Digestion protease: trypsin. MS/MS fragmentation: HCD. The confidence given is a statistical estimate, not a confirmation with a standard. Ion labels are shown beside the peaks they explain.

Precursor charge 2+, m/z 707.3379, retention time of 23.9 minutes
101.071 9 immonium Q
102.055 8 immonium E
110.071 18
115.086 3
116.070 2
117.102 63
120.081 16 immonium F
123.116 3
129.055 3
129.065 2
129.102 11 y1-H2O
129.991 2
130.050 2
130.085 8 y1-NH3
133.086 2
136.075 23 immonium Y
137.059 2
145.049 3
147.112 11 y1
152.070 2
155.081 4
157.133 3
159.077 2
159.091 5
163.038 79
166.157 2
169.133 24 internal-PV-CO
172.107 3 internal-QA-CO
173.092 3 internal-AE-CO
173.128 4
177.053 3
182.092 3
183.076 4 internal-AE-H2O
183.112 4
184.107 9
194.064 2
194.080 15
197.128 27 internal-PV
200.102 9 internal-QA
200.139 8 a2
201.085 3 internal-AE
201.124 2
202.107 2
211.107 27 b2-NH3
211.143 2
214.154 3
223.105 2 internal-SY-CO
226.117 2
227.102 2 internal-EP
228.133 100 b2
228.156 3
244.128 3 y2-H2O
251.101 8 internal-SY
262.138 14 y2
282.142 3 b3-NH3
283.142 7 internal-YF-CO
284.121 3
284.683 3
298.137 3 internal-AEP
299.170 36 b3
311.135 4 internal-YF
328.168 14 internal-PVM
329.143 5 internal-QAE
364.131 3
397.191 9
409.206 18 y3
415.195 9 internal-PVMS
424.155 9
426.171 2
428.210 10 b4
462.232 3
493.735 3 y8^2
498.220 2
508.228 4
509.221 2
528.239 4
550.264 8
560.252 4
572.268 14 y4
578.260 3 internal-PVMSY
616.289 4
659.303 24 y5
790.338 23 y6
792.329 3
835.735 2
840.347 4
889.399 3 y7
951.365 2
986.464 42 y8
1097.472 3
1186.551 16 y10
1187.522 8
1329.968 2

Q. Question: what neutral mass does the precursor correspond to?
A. From (m/z − 1.00728) × 2 we get 1412.661 Da.

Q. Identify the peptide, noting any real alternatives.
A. VQAEPVMSYFDK
Confidence in the match: 0.99

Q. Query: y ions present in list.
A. y1, y2, y3, y4, y5, y6, y7, y8 and y10.

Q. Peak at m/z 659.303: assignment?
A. m/z 659.303 corresponds to y5, i.e. the last 5 residues (SYFDK), charge 1+.

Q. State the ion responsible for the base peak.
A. m/z 228.133 represents b2, namely the first 2 residues (VQ), charge 1+.